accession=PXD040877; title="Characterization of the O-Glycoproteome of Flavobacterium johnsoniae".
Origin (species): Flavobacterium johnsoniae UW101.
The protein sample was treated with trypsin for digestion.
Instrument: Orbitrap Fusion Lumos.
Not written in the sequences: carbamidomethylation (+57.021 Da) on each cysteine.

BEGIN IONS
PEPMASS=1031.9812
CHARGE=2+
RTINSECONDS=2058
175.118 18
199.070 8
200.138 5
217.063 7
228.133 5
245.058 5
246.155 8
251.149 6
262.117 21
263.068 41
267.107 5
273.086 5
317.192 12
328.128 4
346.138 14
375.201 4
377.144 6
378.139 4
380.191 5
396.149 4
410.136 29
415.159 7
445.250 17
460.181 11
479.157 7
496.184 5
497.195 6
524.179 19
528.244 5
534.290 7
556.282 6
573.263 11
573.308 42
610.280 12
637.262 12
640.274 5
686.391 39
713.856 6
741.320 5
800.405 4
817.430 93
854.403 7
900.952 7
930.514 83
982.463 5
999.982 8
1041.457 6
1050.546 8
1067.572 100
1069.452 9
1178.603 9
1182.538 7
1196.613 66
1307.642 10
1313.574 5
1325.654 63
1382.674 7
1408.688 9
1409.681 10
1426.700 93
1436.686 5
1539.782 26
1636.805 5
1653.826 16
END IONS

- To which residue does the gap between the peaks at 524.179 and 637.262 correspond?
  The difference is 113.083, which corresponds to leucine or isoleucine (L/I), residue mass 113.084.

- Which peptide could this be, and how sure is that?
  M[Oxidation]DFNLTEEHLMIQQAAR [near certain, 99%]

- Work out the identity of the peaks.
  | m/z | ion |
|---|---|
| 175.118 | y1 |
| 199.070 | b2-CH4SO |
| 200.138 | int. NL-CO |
| 228.133 | int. NL |
| 245.058 | b2-H2O |
| 246.155 | y2 |
| 251.149 | int. HL |
| 262.117 | int. FN |
| 263.068 | b2 |
| 267.107 | int. EH |
| 317.192 | y3 |
| 346.138 | b3-CH4SO |
| 375.201 | int. FNL |
| 377.144 | int. DFN |
| 378.139 | int. EEH-H2O |
| 380.191 | int. EHL |
| 396.149 | int. EEH |
| 410.136 | b3 |
| 445.250 | y4 |
| 460.181 | b4-CH4SO |
| 496.184 | a4 |
| 497.195 | int. TEEH |
| 524.179 | b4 |
| 534.290 | y9 2+ |
| 556.282 | y5-NH3 |
| 573.263 | b5-CH4SO |
| 573.308 | y5 |
| 637.262 | b5 |
| 686.391 | y6 |
| 713.856 | y12 2+ |
| 800.405 | y7-NH3 |
| 817.430 | y7 |
| 900.952 | y15 2+ |
| 930.514 | y8 |
| 999.982 | parent-CH4SO 2+ |
| 1050.546 | y9-NH3 |
| 1067.572 | y9 |
| 1069.452 | b9-CH4SO |
| 1178.603 | y10-H2O |
| 1182.538 | b10-CH4SO |
| 1196.613 | y10 |
| 1307.642 | y11-H2O |
| 1313.574 | b11-CH4SO |
| 1325.654 | y11 |
| 1408.688 | y12-H2O |
| 1409.681 | y12-NH3 |
| 1426.700 | y12 |
| 1539.782 | y13 |
| 1636.805 | y14-NH3 |
| 1653.826 | y14 |

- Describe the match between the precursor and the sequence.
  Expected m/z 1031.9879; deviation -6.5 ppm.

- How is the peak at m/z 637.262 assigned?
  m/z 637.262 is b5: the first 5 residues (MDFNL), charge 1+.

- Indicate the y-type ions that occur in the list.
  y1, y2, y3, y4, y5, y6, y7, y8, y9, y10, y11, y12, y13, y14 and y15.